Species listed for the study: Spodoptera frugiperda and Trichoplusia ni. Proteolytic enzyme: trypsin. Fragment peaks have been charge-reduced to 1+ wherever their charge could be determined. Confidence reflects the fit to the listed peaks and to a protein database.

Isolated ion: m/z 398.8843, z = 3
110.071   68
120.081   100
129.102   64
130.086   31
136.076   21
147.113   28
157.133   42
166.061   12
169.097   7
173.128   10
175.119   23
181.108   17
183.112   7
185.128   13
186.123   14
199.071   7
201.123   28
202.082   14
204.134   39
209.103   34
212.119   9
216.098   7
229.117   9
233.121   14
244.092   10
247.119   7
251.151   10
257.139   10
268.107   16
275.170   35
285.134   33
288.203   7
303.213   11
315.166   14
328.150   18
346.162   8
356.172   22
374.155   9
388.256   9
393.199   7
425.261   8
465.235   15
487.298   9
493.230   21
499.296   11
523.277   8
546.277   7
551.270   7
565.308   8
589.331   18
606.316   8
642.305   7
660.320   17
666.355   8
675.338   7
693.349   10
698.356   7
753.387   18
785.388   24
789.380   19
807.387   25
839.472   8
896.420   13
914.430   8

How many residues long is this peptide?
Residue count: 11.

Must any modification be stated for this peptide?
Modifications to report: none.

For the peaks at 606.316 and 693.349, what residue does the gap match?
Gap: 87.033 | Match: serine (S) | Residue mass: 87.032

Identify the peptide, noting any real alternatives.
- FHAHLSNLAGK | confident, 99%

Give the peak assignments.
147.113 y1; 204.134 y2; 275.170 y3; 388.256 y4; 589.331 y6; 839.472 y8; 285.134 b2; 356.172 b3; 493.230 b4; 247.119 b4++; 606.316 b5; 693.349 b6; 807.387 b7; 129.102 y1-H2O; 130.086 y1-NH3; 186.123 y2-H2O; 675.338 b6-H2O; 789.380 b7-H2O; 257.139 a2; 465.235 a4; 157.133 internal LA-CO; 173.128 internal LS-CO; 181.108 internal HA-CO; 183.112 internal LS-H2O; 185.128 internal LA; 201.123 internal LS; 202.082 internal SN; 209.103 internal HA; 251.151 internal HL; 315.166 internal LSN; 346.162 internal HAH; 110.071 H immonium; 120.081 F immonium

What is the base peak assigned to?
You are looking at F immonium at m/z 120.081, which corresponds to the immonium ion of phenylalanine.

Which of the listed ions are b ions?
b2, b3, b4, b5, b6 and b7.